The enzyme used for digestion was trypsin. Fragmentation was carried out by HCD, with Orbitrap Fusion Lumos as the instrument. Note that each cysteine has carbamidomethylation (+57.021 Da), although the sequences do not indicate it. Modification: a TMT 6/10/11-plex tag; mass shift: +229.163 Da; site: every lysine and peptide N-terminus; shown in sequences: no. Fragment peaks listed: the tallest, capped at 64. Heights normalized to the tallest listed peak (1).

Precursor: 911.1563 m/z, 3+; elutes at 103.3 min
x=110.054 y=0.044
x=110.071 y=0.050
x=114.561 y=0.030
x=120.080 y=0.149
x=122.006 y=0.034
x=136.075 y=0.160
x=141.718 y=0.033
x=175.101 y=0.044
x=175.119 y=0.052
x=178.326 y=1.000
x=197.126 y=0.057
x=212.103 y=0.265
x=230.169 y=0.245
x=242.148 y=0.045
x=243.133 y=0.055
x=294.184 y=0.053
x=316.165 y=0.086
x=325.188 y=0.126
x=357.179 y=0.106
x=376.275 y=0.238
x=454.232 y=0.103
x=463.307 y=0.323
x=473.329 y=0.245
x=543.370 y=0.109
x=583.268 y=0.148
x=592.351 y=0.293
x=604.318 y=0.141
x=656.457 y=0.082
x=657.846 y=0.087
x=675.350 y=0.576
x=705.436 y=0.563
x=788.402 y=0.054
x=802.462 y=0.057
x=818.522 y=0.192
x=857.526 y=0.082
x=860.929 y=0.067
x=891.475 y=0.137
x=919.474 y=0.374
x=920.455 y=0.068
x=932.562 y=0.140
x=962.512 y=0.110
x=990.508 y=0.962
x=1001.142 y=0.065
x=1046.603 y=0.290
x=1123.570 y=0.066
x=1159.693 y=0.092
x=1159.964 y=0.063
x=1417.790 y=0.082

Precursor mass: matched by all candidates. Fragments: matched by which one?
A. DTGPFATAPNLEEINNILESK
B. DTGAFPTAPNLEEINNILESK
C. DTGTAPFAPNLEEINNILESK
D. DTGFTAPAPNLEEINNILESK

DTGTAPFAPNLEEINNILESK, listed as C. Counting the matched b and y ions gives 11 for A, 11 for B, 13 for C and 11 for D.

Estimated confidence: 0.99
Fragment ions:
b8+: 990.508
b5+: 675.350
y4+: 705.436
b7+: 919.474
y2+: 463.307
y3+: 592.351
y7+: 1046.603
internal PN: 212.103
whole tag: 230.169
y1+: 376.275
y5+: 818.522
Imm-F: 120.080
b4+: 604.318
y6+: 932.562
a7+: 891.475
internal PNL: 325.188
a8+: 962.512
internal NLE: 357.179
internal PNLE: 454.232
y8+: 1159.693
internal APF: 316.165
y10+: 1417.790
internal LE: 243.133